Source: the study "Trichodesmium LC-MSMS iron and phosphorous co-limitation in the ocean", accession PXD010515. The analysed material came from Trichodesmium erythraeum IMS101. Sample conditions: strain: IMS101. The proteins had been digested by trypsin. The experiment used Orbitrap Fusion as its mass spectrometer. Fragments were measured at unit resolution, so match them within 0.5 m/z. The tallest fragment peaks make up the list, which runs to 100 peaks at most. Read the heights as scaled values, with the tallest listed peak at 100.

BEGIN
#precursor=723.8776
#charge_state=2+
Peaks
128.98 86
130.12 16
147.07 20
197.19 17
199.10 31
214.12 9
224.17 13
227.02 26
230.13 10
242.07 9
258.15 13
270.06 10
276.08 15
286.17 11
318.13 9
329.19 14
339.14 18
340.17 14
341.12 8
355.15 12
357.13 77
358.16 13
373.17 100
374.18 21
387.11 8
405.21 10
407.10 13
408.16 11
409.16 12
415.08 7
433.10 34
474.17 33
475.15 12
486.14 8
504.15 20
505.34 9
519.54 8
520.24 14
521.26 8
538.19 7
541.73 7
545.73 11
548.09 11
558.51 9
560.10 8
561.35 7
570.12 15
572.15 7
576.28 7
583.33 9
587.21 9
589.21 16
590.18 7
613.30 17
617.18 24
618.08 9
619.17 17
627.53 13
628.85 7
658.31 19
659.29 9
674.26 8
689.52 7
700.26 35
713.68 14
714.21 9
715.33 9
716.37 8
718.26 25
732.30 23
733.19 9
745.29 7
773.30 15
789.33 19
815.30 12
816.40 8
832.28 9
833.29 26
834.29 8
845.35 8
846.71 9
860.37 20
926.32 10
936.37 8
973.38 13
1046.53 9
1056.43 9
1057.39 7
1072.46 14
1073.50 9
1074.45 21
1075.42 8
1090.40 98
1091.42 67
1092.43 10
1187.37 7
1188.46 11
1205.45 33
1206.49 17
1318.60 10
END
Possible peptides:
1) KIDPGYDALTPEK (0.99)
Monoisotopic mass: 1445.7402 Da; Share of listed intensity explained: 53%; Bonds covered: 11 of 12; Source protein: Isocitrate dehydrogenase [NADP] (Tery_0071, Q11A94); Location: 290-302; Taxon: Trichodesmium erythraeum; Observed mass: 1445.741 Da; Order not fixed by the main ion series: P4-G5
Ions assigned:
| m/z | ion |
|---|---|
| 147.07 | y1 |
| 276.08 | y2 |
| 373.17 | y3 |
| 474.17 | y4 |
| 587.21 | y5 |
| 658.31 | y6 |
| 773.30 | y7 |
| 387.11 | y7++ |
| 936.37 | y8 |
| 1090.40 | y10 |
| 545.73 | y10++ |
| 1205.45 | y11 |
| 1318.60 | y12 |
| 242.07 | b2 |
| 357.13 | b3 |
| 674.26 | b6 |
| 789.33 | b7 |
| 860.37 | b8 |
| 973.38 | b9 |
| 1074.45 | b10 |
| 128.98 | y1-H2O |
| 355.15 | y3-H2O |
| 1072.46 | y10-H2O |
| 1187.37 | y11-H2O |
| 1188.46 | y11-NH3 |
| 224.17 | b2-H2O |
| 339.14 | b3-H2O |
| 1056.43 | b10-H2O |
| 214.12 | a2 |
| 329.19 | a3 |
| 358.16 | b3 iso1 |
| 374.18 | y3 iso1 |
| 475.15 | y4 iso1 |
| 659.29 | y6 iso1 |
| 1073.50 | y10-H2O iso1 |
| 1075.42 | b10 iso1 |
| 1091.42 | y10 iso1 |
| 1206.49 | y11 iso1 |